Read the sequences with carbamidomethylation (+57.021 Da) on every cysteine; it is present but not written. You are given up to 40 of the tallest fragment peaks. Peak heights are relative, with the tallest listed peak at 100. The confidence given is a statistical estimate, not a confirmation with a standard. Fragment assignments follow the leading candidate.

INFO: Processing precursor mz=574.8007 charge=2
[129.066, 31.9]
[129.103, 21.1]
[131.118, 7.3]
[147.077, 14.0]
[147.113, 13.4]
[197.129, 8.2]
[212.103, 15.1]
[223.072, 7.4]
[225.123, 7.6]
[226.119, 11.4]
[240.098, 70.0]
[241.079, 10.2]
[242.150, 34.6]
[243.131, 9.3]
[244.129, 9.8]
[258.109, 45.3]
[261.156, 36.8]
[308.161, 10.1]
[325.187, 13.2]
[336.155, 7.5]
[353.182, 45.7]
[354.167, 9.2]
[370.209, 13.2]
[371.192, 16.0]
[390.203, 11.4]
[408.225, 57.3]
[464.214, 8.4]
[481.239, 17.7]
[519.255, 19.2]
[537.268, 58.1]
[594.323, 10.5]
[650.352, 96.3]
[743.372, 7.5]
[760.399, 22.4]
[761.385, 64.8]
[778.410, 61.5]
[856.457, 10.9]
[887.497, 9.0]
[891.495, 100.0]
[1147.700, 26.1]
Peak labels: 129.103 y1-H2O; 147.113 y1; 240.098 b2-H2O; 241.079 b2-NH3; 242.150 QL internal; 244.129 y2-NH3; 258.109 b2; 261.156 y2; 353.182 b3-H2O; 354.167 b3-NH3; 370.209 QLQ internal; 371.192 b3; 390.203 LEF internal; 408.225 y3; 481.239 b4-H2O; 519.255 y4-H2O; 537.268 y4; 594.323 b5-H2O; 650.352 y5; 760.399 y6-H2O; 761.385 y6-NH3; 778.410 y6; 891.495 y7
Putative peptide: EQLQLEFNK [0.99]
Formula: C51H81N13O17 | Precursor mass error: -0.4 ppm | Matched intensity: 80% | Backbone bonds with an ion: 7 of 8 | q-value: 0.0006 | Neutral mass: 1147.587 Da

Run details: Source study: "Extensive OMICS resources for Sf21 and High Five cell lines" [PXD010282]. The study covers Spodoptera frugiperda and Trichoplusia ni. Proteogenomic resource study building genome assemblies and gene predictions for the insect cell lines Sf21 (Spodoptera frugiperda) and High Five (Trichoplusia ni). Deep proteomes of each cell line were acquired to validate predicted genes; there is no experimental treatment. The protein sample was treated with trypsin for digestion. Fragments with a clear isotope pattern were recalculated as singly charged ions.